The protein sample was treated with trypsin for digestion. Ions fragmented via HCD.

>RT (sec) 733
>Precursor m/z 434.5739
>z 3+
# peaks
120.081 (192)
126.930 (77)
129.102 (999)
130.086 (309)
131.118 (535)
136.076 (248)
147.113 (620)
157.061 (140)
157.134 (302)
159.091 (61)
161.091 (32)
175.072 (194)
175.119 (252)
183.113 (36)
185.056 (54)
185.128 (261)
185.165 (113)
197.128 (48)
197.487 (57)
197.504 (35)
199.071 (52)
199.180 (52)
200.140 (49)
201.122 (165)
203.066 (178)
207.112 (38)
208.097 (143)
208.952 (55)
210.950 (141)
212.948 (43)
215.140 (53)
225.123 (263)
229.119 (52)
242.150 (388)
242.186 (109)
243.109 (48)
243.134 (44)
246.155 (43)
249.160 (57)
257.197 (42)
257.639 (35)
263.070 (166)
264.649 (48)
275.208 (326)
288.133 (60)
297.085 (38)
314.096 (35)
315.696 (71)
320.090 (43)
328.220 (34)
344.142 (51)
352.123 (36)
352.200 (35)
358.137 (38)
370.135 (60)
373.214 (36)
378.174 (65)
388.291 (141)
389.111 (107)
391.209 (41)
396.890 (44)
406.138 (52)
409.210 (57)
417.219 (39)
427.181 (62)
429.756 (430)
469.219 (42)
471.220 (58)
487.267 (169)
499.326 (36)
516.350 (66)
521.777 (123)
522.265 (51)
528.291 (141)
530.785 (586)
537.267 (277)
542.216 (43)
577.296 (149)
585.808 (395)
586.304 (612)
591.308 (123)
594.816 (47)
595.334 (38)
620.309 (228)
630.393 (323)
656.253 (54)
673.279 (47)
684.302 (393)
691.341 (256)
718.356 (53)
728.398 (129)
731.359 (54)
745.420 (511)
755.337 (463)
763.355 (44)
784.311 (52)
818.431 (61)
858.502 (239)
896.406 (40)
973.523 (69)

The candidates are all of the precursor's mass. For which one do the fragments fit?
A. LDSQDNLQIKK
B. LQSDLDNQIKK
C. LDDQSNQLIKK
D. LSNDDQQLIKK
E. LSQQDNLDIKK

Answer: B
Matched b and y ions by option: 9 for A, 15 for B, 7 for C, 6 for D and 7 for E.

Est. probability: 99%
Annotation: y1-H2O (129.102) | y1-NH3 (130.086) | y1 (147.113) | SD-CO internal (175.072) | SD-H2O internal (185.056) | DL-CO internal (201.122) | SD internal (203.066) | b2-NH3 (225.123) | DL internal (229.119) | b2 (242.150) | IK internal (242.186) | NQ internal (243.109) | y2-H2O (257.197) | y2 (275.208) | y5(2+) (315.696) | DLD internal (344.142) | DNQ internal (358.137) | y6(2+) (373.214) | y3 (388.291) | b4-NH3 (427.181) | y7(2+) (429.756) | LDNQ internal (471.220) | y8(2+) (487.267) | y4-NH3 (499.326) | y4 (516.350) | y9-H2O(2+) (521.777) | y9(2+) (530.785) | y10-H2O(2+) (585.808) | y10-NH3(2+) (586.304) | y10(2+) (594.816) | y5 (630.393) | y6-NH3 (728.398) | y6 (745.420) | y7 (858.502) | b8-H2O (896.406) | y8 (973.523)